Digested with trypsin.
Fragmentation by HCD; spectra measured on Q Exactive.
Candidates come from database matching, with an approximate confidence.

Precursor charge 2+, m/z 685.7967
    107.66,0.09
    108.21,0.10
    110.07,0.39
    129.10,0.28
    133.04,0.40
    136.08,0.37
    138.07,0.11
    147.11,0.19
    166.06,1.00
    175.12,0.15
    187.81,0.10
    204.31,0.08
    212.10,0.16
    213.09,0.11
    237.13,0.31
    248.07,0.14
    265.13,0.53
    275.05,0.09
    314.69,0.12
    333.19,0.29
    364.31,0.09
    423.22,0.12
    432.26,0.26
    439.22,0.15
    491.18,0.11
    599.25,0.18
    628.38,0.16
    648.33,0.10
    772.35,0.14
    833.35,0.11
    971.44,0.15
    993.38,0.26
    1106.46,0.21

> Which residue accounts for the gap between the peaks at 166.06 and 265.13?
Gap of 99.07 observed, consistent with residue mass 99.07 for valine (V).

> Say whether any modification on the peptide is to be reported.
Yes, as follows: formylation on the N-terminus, carbamidomethylation on C4 and carbamidomethylation on C7.

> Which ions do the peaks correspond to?
166.06 (b1+); 265.13 (b2+); 133.04 (imm. C(cam)); 110.07 (imm. H); 136.08 (imm. Y); 237.13 (a2+); 129.10 (y1-H2O+); 993.38 (y7+); 1106.46 (y8+); 147.11 (y1+); 599.25 (y4+); 439.22 (y3+); 772.35 (b6+); 833.35 (y6+); 138.07 (a1+)

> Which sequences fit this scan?
[+27.9949]-HVLC[+57.0215]AYC[+57.0215]YEK
How sure: 85%
Other possibilities: something else (15%)